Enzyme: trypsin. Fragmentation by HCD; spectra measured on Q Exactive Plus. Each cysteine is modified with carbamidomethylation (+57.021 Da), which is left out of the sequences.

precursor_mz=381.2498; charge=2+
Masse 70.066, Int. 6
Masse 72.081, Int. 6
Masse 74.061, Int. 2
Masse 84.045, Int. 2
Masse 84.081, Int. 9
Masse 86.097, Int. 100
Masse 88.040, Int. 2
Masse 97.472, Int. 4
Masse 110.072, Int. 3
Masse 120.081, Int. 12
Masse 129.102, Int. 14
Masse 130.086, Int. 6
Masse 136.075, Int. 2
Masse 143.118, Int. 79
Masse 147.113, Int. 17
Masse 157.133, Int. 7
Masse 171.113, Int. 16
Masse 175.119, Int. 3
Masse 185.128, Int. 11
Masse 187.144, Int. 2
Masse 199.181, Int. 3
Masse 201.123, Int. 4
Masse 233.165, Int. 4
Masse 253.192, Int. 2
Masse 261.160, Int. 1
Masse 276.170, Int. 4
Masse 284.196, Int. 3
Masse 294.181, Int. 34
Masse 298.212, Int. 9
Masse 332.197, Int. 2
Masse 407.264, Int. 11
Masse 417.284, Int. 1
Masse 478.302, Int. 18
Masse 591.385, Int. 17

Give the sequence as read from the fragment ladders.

Precursor m/z = 381.2498, charge = 2+, neutral mass = 760.485 Da.

The y series goes from the C-terminus, and its starting value is water plus a proton (19.018):
y1 147.113: +128.095 = K
y2 294.181: +147.068 = F
y3 407.264: +113.083 = L/I
y4 478.302: +71.038 = A
y5 591.385: +113.083 = L/I
Delta (MH+ - last y): 170.11 = tentatively A + V, or G + L/I, order unknown

b series, N-terminal end first, starting from the mass of a proton (1.007):
b2 171.113: +170.106 = tentatively A + V, or G + L/I, order unknown
b3 284.196: +113.083 = L/I

The steps fix <gap 170.106>LALFK, where a mass stands for residues that they leave open. L = Leu or Ile.

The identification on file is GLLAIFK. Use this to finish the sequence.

GL accounts for the 170.106 gap (calc. 170.106).
Its calculated mass is 760.485 Da, and the precursor gives 760.485.

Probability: 0.98
Labelled peaks:
84.081,immonium K-17
86.097,immonium L/I
120.081,immonium F
129.102,y1-18
130.086,y1-17
143.118,a2
147.113,y1
157.133,int(LA-28)
171.113,b2
185.128,int(LA)
233.165,int(IF-28)
261.160,int(IF)
276.170,y2-18
284.196,b3
294.181,y2
298.212,int(LLA)
332.197,int(AIF)
407.264,y3
478.302,y4
591.385,y5